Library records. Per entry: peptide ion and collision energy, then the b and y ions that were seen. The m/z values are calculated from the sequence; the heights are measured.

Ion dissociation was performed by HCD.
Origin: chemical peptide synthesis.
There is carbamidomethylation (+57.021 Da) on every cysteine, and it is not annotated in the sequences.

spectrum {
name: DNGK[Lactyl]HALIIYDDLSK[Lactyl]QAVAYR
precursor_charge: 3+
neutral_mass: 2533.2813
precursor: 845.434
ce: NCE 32
(175.1190,21) <y1>
(230.0771,8) <b2>
(287.0986,14) <b3>
(338.1823,29) <y2>
(348.1590,14) <b6(2+)>
(404.7010,7) <b7(2+)>
(409.2194,45) <y3>
(454.2534,7) <y7(2+)>
(461.2431,20) <b8(2+)>
(497.7694,2) <y8(2+)>
(508.2878,38) <y4>
(579.3250,58) <y5>
(599.3168,16) <b10(2+)>
(624.2736,2) <b5>
(695.3107,26) <b6>
(707.3835,100) <y6>
(770.8857,9) <b13(2+)>
(808.3948,49) <b7>
(907.4996,36) <y7>
(921.4789,44) <b8>
(978.4891,2) <b16(2+)>
(994.5316,43) <y8>
(1034.5629,15) <b9>
(1063.5419,9) <b18(2+)>
(1107.6157,6) <y9>
(1180.5920,2) <b20(2+)>
(1197.6262,9) <b10>
(1427.6802,11) <b12>
(1540.7642,6) <b13>
(1613.8170,1) <y13>
(1627.7963,8) <b14>
}

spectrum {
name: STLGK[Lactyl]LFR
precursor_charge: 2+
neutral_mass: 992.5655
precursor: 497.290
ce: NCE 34
(175.1190,27) <y1>
(189.0870,17) <b2>
(318.1974,2) <y4(2+)>
(322.1874,10) <y2>
(346.7081,2) <y5(2+)>
(403.2502,4) <y6(2+)>
(435.2714,15) <y3>
(635.3875,11) <y4>
(692.4090,100) <y5>
(805.4930,57) <y6>
}

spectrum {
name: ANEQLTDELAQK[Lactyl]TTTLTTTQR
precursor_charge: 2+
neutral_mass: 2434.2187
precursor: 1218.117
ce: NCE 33
(175.1190,100) <y1>
(186.0873,8) <b2>
(404.2252,20) <y3>
(443.1885,8) <b4>
(606.3206,16) <y5>
(820.4523,9) <y7>
(921.5000,10) <y8>
(1014.4738,9) <b9>
(1022.5477,21) <y9>
(1222.6637,16) <y10>
(1350.7223,19) <y11>
(1421.7594,33) <y12>
}

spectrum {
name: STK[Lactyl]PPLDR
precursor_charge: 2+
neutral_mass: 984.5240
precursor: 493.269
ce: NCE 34
(175.1190,17) <y1>
(189.0870,3) <b2>
(250.6450,2) <y4(2+)>
(290.1459,1) <y2>
(299.1714,15) <y5(2+)>
(389.2031,4) <b3>
(399.2294,5) <y6(2+)>
(403.2299,1) <y3>
(500.2827,20) <y4>
(597.3355,100) <y5>
(797.4516,13) <y6>
(898.4993,1) <y7>
}

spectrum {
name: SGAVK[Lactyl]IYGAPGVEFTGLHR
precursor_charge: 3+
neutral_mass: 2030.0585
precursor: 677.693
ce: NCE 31
(175.1190,100) <y1>
(216.0979,37) <b3>
(241.6453,4) <y4(2+)>
(292.1692,6) <y5(2+)>
(312.1779,8) <y2>
(315.1663,53) <b4>
(425.2619,1) <y3>
(482.2834,22) <y4>
(515.2824,22) <b5>
(556.7960,53) <y10(2+)>
(583.3311,35) <y5>
(592.3146,3) <y11(2+)>
(628.3665,12) <b6>
(730.3995,22) <y6>
(848.4512,1) <b8>
(859.4421,18) <y7>
(919.4883,3) <b9>
(972.5205,3) <y18(2+)>
(1015.5320,9) <y9>
(1112.5847,15) <y10>
}

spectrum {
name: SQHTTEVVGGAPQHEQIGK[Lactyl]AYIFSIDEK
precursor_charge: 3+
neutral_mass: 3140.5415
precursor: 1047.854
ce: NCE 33
(147.1128,42) <y1>
(216.0979,20) <b2>
(276.1554,73) <y2>
(353.1568,92) <b3>
(391.1823,57) <y3>
(392.1852,8) <b7(2+)>
(454.2045,43) <b4>
(504.2664,30) <y4>
(555.2521,9) <b5>
(591.2985,67) <y5>
(684.2947,41) <b6>
(738.3668,100) <y6>
(779.8658,21) <b15(2+)>
(783.3632,45) <b7>
(843.8951,19) <b16(2+)>
(851.4509,40) <y7>
(882.4316,49) <b8>
(900.4372,25) <b17(2+)>
(925.4702,26) <y15(2+)>
(996.4745,15) <b10>
(1014.5142,45) <y8>
(1029.0060,23) <b19(2+)>
(1038.0259,40) <y17(2+)>
(1064.5245,28) <b20(2+)>
(1067.5116,42) <b11>
(1085.5514,41) <y9>
(1130.5659,30) <y20(2+)>
(1146.0562,22) <b21(2+)>
(1180.1001,19) <y21(2+)>
(1202.5983,13) <b22(2+)>
(1229.6343,18) <y22(2+)>
(1292.6229,13) <b13>
(1294.1555,11) <y23(2+)>
(1342.6890,82) <y11>
(1344.6794,45) <y24(2+)>
(1395.2032,13) <y25(2+)>
(1455.7729,27) <y12>
(1583.8315,18) <y13>
(1712.8741,13) <y14>
}

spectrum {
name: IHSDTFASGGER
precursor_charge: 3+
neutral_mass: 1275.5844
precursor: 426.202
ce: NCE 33
(175.1190,31) <y1>
(251.1503,41) <b2>
(253.1219,6) <y5(2+)>
(304.1616,5) <y2>
(338.1823,7) <b3>
(361.1830,24) <y3>
(418.2045,69) <y4>
(453.2092,13) <b4>
(487.2223,6) <b10(2+)>
(505.2365,100) <y5>
(554.2569,28) <b5>
(576.2736,36) <y6>
(701.3253,15) <b6>
(723.3420,3) <y7>
(772.3624,3) <b7>
}

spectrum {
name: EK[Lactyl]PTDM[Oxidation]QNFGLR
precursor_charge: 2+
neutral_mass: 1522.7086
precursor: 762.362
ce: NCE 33
(175.1190,40) <y1>
(288.2030,6) <y2>
(330.1660,29) <b2>
(345.2245,16) <y3>
(492.2929,9) <y4>
(597.7822,75) <y10(2+)>
(606.3358,14) <y5>
(697.8403,3) <y11(2+)>
(734.3944,20) <y6>
(881.4298,15) <y7>
(996.4567,27) <y8>
(1097.5044,22) <y9>
(1194.5571,100) <y10>
}

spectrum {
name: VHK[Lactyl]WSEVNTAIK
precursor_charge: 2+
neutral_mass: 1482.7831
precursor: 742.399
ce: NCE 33
(147.1128,16) <y1>
(237.1346,100) <b2>
(260.1969,12) <y2>
(331.2340,7) <y3>
(420.2060,1) <b6(2+)>
(432.2816,7) <y4>
(437.2507,73) <b3>
(469.7402,1) <b7(2+)>
(526.7616,2) <b8(2+)>
(546.3246,13) <y5>
(577.2855,9) <b9(2+)>
(623.3300,5) <b4>
(624.3351,4) <y10(2+)>
(645.3930,8) <y6>
(692.8646,35) <y11(2+)>
(710.3621,4) <b5>
(774.4356,6) <y7>
(839.4046,13) <b6>
(861.4677,32) <y8>
(938.4730,11) <b7>
(1047.5470,63) <y9>
(1052.5160,5) <b8>
(1153.5636,3) <b9>
(1224.6007,7) <b10>
(1247.6631,60) <y10>
(1337.6848,2) <b11>
(1384.7219,1) <y11>
}

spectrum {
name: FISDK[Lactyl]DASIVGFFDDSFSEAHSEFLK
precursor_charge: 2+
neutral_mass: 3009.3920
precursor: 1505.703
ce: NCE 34
(147.1128,23) <y1>
(261.1598,20) <b2>
(623.3399,68) <y5>
(760.3988,100) <y6>
(831.4359,61) <y7>
(1047.5105,26) <y9>
(1281.6110,44) <y11>
(1396.6379,32) <y12>
(1658.7333,32) <y14>
(1862.8231,50) <y16>
}

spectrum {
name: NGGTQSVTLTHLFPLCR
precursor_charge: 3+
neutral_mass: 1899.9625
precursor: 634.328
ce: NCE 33
(172.0717,46) <b2>
(175.1190,32) <y1>
(229.0931,18) <b3>
(273.1469,3) <y4(2+)>
(330.1408,10) <b4>
(335.1496,5) <y2>
(448.2337,3) <y3>
(471.7525,25) <y7(2+)>
(522.2764,18) <y8(2+)>
(545.2314,3) <b6>
(545.2864,99) <y4>
(578.8184,12) <y9(2+)>
(629.3423,30) <y10(2+)>
(678.8765,22) <y11(2+)>
(692.3549,100) <y5>
(722.3925,57) <y12(2+)>
(727.3754,36) <b14(2+)>
(786.4218,8) <y13(2+)>
(805.4389,76) <y6>
(836.9456,6) <y14(2+)>
(865.4564,11) <y15(2+)>
(893.9670,3) <y16(2+)>
(942.4978,56) <y7>
(1043.5455,56) <y8>
(1156.6295,19) <y9>
(1257.6772,29) <y10>
(1356.7456,5) <y11>
(1443.7777,5) <y12>
}

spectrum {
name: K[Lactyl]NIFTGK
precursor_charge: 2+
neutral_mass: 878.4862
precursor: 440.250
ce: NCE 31
(147.1128,58) <y1>
(204.1343,88) <y2>
(305.1819,90) <y3>
(315.1663,100) <b2>
(340.1923,2) <y6(2+)>
(428.2504,44) <b3>
(452.2504,84) <y4>
(565.3344,68) <y5>
(575.3188,14) <b4>
(676.3665,3) <b5>
(679.3774,62) <y6>
(733.3879,3) <b6>
}

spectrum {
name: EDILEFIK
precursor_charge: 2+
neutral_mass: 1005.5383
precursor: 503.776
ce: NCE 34
(147.1128,63) <y1>
(245.0768,33) <b2>
(260.1969,43) <y2>
(358.1609,5) <b3>
(407.2653,44) <y3>
(471.2449,3) <b4>
(536.3079,72) <y4>
(649.3920,100) <y5>
(762.4760,29) <y6>
(877.5029,8) <y7>
}

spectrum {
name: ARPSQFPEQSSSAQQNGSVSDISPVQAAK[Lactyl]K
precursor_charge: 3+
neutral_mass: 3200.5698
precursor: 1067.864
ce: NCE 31
(147.1128,13) <y1>
(228.1455,74) <b2>
(347.2289,15) <y2>
(407.2451,2) <y7(2+)>
(418.2660,8) <y3>
(489.3031,18) <y4>
(507.3031,12) <y9(2+)>
(540.2889,20) <b5>
(564.7753,14) <b10(2+)>
(617.3617,17) <y5>
(687.3573,71) <b6>
(716.4301,4) <y6>
(751.3552,3) <b14(2+)>
(813.4828,71) <y7>
(815.3844,40) <b15(2+)>
(900.5149,100) <y8>
(913.4526,19) <b8>
(1013.5990,21) <y9>
(1041.5112,21) <b9>
(1128.5432,29) <b10>
(1128.6259,17) <y10>
(1151.5383,6) <b22(2+)>
(1209.5908,5) <y23(2+)>
(1215.5753,9) <b11>
(1215.6580,65) <y11>
(1302.6073,18) <b12>
(1314.7263,57) <y12>
(1373.6444,16) <b13>
(1401.7584,7) <y13>
(1458.7799,10) <y14>
(1501.7030,10) <b14>
(1629.7616,11) <b15>
}